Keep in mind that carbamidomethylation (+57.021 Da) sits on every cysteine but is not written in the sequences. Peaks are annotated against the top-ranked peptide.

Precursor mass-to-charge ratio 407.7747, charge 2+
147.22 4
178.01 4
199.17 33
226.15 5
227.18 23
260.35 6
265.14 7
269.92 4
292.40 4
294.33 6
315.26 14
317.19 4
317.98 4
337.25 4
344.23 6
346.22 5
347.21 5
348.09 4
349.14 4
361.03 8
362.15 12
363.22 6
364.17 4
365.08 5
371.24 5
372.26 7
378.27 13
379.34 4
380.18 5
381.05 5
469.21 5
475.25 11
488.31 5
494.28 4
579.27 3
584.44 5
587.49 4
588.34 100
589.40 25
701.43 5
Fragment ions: 588.34: y5+, 199.17: a2+, 589.40: y5+ 13C, 227.18: b2+, 475.25: y4+, 347.21: y3+, 701.43: y6+, 147.22: y1+
Proposed peptide: LIIQSIK, 99%
Modified residues: none; Calculated mass: 813.5324 Da; Error: +3.0 ppm; Bonds covered: 5 of 6; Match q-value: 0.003; Order not fixed by the main ion series: S5-I6

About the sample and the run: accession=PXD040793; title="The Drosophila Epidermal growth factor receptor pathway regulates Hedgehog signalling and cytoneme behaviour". The sample originates from Drosophila melanogaster. Conditions of this sample: material: whole larvae; genotype: act-Gal4, Gal80ts > UAS-Ihog-RFP; treatment: RFP-Trap pull-down of Ihog-RFP; time: 18 h transgene expression; extract: RFP-Trap immunoprecipitate. Digestion enzyme: trypsin. The fragmentation method was CID, and the measurements were made on LTQ Orbitrap Velos. MS2 resolution: low (0.5 m/z tolerance).